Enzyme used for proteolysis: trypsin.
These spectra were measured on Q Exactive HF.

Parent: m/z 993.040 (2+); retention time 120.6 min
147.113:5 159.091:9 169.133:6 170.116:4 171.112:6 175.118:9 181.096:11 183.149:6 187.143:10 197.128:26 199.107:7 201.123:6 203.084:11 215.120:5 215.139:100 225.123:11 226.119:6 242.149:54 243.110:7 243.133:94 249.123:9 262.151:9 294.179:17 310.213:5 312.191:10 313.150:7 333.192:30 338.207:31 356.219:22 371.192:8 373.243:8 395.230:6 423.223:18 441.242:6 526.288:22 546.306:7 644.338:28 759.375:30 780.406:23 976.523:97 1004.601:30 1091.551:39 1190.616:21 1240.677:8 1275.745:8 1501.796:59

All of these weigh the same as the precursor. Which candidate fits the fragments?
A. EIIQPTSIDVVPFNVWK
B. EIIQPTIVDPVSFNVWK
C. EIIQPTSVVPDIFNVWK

Choice B, EIIQPTIVDPVSFNVWK. Matches among the b and y ions: 6 for A, 10 for B and 6 for C.

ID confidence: near certain
Matched peaks: 147.113 -> y1; 159.091 -> imm W; 169.133 -> internal PV-CO; 171.112 -> internal PT-CO; 181.096 -> internal PT-H2O; 197.128 -> internal PV; 199.107 -> internal PT; 215.139 -> a2; 225.123 -> b2-H2O; 226.119 -> internal QP; 242.149 -> internal IQ; 243.133 -> b2; 294.179 -> internal PTI-H2O; 312.191 -> internal PTI; 333.192 -> y2; 338.207 -> b3-H2O; 356.219 -> b3; 526.288 -> internal PTIVD; 546.306 -> y4; 644.338 -> internal PVSFNV; 780.406 -> y6; 976.523 -> y8; 1091.551 -> y9; 1190.616 -> y10; 1501.796 -> y13